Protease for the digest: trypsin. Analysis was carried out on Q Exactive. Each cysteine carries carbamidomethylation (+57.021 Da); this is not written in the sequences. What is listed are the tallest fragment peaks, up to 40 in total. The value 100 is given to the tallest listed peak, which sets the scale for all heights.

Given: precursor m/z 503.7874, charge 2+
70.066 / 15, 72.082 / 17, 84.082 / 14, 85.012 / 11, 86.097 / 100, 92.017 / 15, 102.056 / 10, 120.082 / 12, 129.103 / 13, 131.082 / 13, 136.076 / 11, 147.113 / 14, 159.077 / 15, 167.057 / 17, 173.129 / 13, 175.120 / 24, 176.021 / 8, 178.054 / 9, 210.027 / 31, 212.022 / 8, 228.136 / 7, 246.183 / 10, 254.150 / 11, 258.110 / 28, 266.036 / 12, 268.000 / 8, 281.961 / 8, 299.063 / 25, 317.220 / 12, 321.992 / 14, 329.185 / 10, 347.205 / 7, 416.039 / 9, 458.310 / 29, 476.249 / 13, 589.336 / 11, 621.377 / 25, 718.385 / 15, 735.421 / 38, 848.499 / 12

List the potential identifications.
ASLNYGLLR
Confidence in the match: secure
Could also be: none close

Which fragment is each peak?
ion	m/z
imm. L/I	86.10
y6	735.42
y4	458.31
y5	621.38
y1	175.12
b2	159.08
y6-NH3	718.39
a2	131.08
y7	848.50
b3-H2O	254.15
imm. Y	136.08
LN internal	228.14

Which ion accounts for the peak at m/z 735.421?
What appears at m/z 735.421 is y6, namely the last 6 residues (NYGLLR), charge 1+.

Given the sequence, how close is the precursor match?
theoretical_mz=503.7876; error=-0.5 ppm.

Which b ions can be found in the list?
b2.

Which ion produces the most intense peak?
m/z 86.097 is identified as imm. L/I, representing the immonium ion of leucine or isoleucine.